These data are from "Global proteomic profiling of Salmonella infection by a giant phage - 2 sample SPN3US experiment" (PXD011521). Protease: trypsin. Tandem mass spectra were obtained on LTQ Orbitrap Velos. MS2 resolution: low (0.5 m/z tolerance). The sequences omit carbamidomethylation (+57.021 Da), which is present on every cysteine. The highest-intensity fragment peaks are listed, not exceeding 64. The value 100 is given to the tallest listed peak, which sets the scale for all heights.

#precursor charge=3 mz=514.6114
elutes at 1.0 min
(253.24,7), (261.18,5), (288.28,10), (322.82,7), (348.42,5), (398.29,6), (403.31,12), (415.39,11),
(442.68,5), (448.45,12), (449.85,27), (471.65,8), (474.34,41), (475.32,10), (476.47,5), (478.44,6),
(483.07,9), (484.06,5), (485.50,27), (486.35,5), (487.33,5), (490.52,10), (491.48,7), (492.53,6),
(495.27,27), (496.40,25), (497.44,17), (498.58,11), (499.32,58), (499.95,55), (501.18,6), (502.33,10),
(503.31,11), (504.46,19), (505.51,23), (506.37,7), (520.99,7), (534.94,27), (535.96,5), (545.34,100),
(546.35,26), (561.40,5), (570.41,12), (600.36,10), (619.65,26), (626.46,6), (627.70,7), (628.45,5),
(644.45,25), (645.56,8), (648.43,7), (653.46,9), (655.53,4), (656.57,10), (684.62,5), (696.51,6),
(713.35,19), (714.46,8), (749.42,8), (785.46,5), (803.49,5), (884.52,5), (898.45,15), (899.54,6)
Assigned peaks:
y2 288.28
y3 403.31
y4 474.34
y5 545.34
y6 644.45
y6^2+ 322.82
y8^2+ 415.39
b6 600.36
b7 713.35
b9 898.45
b9^2+ 449.85
b10^2+ 499.32
b11^2+ 534.94
b12^2+ 570.41
b14^2+ 684.62
y6-18 626.46
b10-18^2+ 490.52
y4 iso1 475.32
y5 iso1 546.35
y6 iso1 645.56
b7 iso1 714.46
b9 iso1 899.54
ID: GADKQ(+0.98)VIGQVAADLR - 0.95
Elemental formula: C65H112N20O23; Intensity explained: 50%; Bonds covered: 8 of 14; Observed mass: 1540.812 Da